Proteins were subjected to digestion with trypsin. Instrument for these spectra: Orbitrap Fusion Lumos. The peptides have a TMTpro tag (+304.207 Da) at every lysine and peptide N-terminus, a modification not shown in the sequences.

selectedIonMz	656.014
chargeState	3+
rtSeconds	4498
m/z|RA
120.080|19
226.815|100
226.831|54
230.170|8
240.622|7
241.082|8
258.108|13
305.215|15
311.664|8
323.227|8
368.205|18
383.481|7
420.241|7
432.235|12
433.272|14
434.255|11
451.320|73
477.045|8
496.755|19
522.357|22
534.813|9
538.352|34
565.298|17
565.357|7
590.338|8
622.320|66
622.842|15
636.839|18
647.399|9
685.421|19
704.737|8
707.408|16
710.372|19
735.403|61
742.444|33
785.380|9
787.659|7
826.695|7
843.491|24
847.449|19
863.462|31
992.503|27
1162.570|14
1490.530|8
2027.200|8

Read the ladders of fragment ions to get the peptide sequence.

The precursor m/z of 656.014 at charge 3+ translates to a neutral mass of 1965.020 Da.

The y-ion series, read from the C-terminus, with a start of 19.018 (water plus a proton):
y1 451.320: +432.302 = K(+304.21)
y2 538.352: +87.032 = S
y3 685.421: +147.069 = F
y4 742.444: +57.023 = G
y5 843.491: +101.047 = T
From the last y ion up to MH+: 1122.54 = unidentified residues

b ladder, starting at 1.007 for a proton, read from the N-terminus:
b1 434.255: +433.248 = E with the terminal +304.21
b2 565.298: +131.043 = M
b3 622.320: +57.022 = G
b4 735.403: +113.083 = L/I
b5 863.462: +128.059 = Q
b6 992.503: +129.041 = E

Between the cleavages of b 992.503 and y 843.491, by the precursor mass: 131.04 = M

The peptide that matches is EMGLQEMTGFSK, with a calculated mass of 1965.020 Da. These steps cannot tell L from I.

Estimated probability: 99%
Assigned peaks: 451.320 y1, 538.352 y2, 685.421 y3, 742.444 y4, 843.491 y5, 434.255 b1, 565.298 b2, 622.320 b3, 735.403 b4, 863.462 b5, 992.503 b6, 707.408 a4, 258.108 int QE, 120.080 imm. F, 305.215 intact tag